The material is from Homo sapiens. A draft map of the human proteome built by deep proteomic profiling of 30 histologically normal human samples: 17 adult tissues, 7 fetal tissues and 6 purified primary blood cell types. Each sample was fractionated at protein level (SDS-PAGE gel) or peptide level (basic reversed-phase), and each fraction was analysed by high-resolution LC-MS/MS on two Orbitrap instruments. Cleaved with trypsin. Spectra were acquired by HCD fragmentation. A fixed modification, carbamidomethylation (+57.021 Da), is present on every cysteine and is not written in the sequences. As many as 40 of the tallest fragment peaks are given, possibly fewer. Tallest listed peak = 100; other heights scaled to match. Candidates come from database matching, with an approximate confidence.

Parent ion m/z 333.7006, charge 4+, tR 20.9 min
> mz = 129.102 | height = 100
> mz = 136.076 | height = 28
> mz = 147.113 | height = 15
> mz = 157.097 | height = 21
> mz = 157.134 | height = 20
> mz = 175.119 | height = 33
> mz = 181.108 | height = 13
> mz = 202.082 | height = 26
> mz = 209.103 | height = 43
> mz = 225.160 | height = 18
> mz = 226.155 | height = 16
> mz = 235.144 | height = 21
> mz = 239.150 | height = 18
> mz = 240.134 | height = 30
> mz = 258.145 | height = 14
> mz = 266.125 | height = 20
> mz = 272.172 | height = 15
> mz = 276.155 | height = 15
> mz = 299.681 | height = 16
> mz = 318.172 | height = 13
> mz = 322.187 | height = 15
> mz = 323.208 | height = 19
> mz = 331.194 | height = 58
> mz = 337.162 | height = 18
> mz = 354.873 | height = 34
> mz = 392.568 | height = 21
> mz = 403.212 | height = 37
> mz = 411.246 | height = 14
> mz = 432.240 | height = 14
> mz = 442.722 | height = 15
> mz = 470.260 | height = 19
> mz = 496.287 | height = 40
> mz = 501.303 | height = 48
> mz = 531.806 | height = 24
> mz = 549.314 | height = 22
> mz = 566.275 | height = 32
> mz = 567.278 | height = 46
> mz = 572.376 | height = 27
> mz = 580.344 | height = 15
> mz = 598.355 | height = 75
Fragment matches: 147.113 y1, 276.155 y2, 501.303 y4, 598.355 y5, 299.681 y5(2+), 496.287 y8(2+), 331.194 y8(3+), 531.806 y9(2+), 354.873 y9(3+), 392.568 y10(3+), 157.097 b1, 258.145 y2-18, 580.344 y5-18, 323.208 b3-18, 129.102 a1, 181.108 int AH-28, 209.103 int AH, 226.155 int KP, 266.125 int HQ, 322.187 int LAH, 337.162 int AHQ
Plausible peptides:
  (carb)-LLAHQKPPKEK [near certain, 99%]
Mods: carbamylation on the N-terminus
Formula: C60H102N18O16
Precursor mass error: +0.9 ppm
Share of listed intensity explained: 59%
Protein: ATP-dependent 6-phosphofructokinase, liver type (PFKL, P17858)
Neutral mass: 1330.773 Da